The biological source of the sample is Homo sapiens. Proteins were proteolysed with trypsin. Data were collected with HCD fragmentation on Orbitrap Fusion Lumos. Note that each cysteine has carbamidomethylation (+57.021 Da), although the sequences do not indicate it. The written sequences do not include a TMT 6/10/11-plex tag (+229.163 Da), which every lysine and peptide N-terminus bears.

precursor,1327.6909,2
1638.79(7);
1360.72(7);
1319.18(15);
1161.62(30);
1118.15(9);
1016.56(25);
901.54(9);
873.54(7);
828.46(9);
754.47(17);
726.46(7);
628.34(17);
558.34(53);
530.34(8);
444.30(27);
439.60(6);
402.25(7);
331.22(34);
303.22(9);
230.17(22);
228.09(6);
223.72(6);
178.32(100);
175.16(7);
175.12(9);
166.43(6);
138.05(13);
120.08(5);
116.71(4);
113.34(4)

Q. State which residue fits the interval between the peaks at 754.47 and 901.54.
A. Here the gap is 147.07, a match for phenylalanine (F) with its residue mass of 147.07.

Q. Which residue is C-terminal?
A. Arginine, i.e. R.

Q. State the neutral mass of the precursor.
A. From (m/z − 1.00728) × 2 we get 2653.367 Da.

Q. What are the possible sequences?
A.
1. TLNPVFDQSFDFSVSLPEVQR 0.99

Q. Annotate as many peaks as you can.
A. 120.08 -> imm. F | 175.12 -> y1 | 230.17 -> whole tag | 303.22 -> a1 | 331.22 -> b1 | 402.25 -> y3 | 444.30 -> b2 | 530.34 -> a3 | 558.34 -> b3 | 628.34 -> y5 | 754.47 -> b5 | 828.46 -> y7 | 873.54 -> a6 | 901.54 -> b6 | 1016.56 -> b7 | 1161.62 -> y10 | 1319.18 -> parent-NH3++ | 1360.72 -> b10-H2O | 1638.79 -> y14

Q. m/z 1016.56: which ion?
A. The peak at m/z 1016.56 is b7: the first 7 residues (TLNPVFD), charge 1+.